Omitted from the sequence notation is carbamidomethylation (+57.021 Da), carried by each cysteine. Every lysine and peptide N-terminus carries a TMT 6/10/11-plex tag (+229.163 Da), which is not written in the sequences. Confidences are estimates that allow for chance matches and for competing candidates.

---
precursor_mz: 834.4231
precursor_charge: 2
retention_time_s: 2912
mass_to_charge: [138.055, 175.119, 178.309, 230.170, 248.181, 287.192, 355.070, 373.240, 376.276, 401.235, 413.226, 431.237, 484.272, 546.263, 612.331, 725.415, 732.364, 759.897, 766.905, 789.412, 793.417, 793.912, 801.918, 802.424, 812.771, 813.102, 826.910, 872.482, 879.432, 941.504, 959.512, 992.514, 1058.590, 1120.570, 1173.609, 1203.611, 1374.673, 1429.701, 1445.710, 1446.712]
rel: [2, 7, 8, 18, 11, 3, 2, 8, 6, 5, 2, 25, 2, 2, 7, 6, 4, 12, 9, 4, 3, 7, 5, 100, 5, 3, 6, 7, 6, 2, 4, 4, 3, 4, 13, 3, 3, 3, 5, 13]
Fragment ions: y1 at 175.119, whole tag at 230.170, b1 at 287.192, a2 at 373.240, b2 at 401.235, y3-H2O at 413.226, y3 at 431.237, b3-CH4SO at 484.272, y4 at 546.263, b4-CH4SO at 612.331, b5-CH4SO at 725.415, y6 at 732.364, b5 at 789.412, precursor-CH4SO^2+ at 802.424, b6-CH4SO at 872.482, y7 at 879.432, b7-CH4SO at 959.512, y8 at 992.514, b8-CH4SO at 1058.590, y9 at 1120.570, b9-CH4SO at 1173.609, y10-CH4SO at 1203.611
Sequence: GNM[Oxidation]QLFSVDQQR
Assignment confidence: 99%
Other candidates: -
Chemical formula: C67[13C]4H115N20[15N]O23S; Mass error: +1.0 ppm; Explained intensity: 69%; Bond coverage: 9 of 11; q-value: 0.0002; Precursor neutral mass: 1666.832 Da

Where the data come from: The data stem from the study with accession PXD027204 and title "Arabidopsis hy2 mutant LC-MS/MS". The sample was obtained from Arabidopsis thaliana. Experimental condition: strain: Col-4; material: seedlings; genotype: wild type; medium: half-strength Murashige and Skoog, 1% sucrose, agar; fraction: 5. Enzymatic digestion was performed using trypsin. Mass spectrometer Orbitrap Fusion Lumos, fragmentation HCD.